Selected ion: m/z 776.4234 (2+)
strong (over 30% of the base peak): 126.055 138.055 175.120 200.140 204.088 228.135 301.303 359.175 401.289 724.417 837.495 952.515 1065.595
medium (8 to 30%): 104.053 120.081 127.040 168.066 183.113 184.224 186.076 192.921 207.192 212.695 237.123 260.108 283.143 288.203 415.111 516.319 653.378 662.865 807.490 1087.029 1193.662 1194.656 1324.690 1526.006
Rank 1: NLMQLN[+0.9840]LAHN[+0.9840]ILR
How sure: confident
PTMs: deamidation on N6 and deamidation on N10; Chemical formula: C67H114N20O20S; Precursor error: +5.4 ppm; Share of listed intensity explained: 53%; Backbone bonds with an ion: 11 of 12; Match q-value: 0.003; Protein: Prolargin (PRELP, P51888); Species: Homo sapiens; Neutral mass: 1550.832 Da; Stretches of unproven order: N1-L2
Peak identities: Imm-M 104.053, y1 175.120, a2 200.140, b2 228.135, int(MQ) 260.108, y2 288.203, b3 359.175, y3 401.289, y4 516.319, y5 653.378, y11++ 662.865, y6 724.417, y7 837.495, y8 952.515, y9 1065.595, y10 1193.662, y10 M+1 1194.656, y11 1324.690

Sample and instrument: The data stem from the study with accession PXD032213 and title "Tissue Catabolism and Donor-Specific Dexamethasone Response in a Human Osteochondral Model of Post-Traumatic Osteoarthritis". Sample origin: Homo sapiens. Experimental condition: material: articular cartilage; clinical group: normal (Collins grade 0-1); treatment: no treatment; time: 21 days culture; medium: low-glucose phenol red-free DMEM. Enzyme: trypsin. Peptides were fragmented with HCD and the spectra were recorded on Q Exactive HF-X.